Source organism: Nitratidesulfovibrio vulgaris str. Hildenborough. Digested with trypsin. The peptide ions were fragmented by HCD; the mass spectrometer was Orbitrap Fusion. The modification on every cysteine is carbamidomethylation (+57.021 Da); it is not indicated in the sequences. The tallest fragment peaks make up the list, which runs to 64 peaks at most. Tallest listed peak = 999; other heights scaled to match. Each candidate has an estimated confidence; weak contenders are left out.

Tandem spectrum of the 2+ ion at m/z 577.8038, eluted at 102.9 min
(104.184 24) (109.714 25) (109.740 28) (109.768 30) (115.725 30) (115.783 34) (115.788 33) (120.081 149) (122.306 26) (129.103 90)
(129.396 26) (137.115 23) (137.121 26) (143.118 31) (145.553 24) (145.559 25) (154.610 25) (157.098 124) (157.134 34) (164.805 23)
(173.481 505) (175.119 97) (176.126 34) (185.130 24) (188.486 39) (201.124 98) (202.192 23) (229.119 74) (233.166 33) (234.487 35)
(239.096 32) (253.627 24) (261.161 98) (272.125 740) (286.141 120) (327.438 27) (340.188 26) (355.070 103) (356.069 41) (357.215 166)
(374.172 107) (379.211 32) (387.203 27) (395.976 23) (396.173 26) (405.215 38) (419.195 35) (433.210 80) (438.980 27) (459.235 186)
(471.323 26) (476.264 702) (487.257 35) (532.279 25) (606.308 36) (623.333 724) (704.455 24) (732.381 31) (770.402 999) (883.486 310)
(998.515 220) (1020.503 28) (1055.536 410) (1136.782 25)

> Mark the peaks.
120.081 → Imm-F
129.103 → a2
157.098 → b2
175.119 → y1
201.124 → DL-CO internal
229.119 → DL internal
233.166 → LF-CO internal
261.161 → LF internal
272.125 → b3
286.141 → GDL internal
379.211 → y3
433.210 → GDLF internal
459.235 → y4-NH3
476.264 → y4
532.279 → b5
606.308 → y5-NH3
623.333 → y5
770.402 → y6
883.486 → y7
998.515 → y8
1055.536 → y9

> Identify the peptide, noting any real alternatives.
VGDLFFPGFR
Probability: 0.99
Competing matches: none found

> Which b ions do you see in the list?
b2, b3 and b5.

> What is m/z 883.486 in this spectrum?
Identity of m/z 883.486: y7 - the last 7 residues (LFFPGFR), charge 1+.

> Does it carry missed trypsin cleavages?
Zero.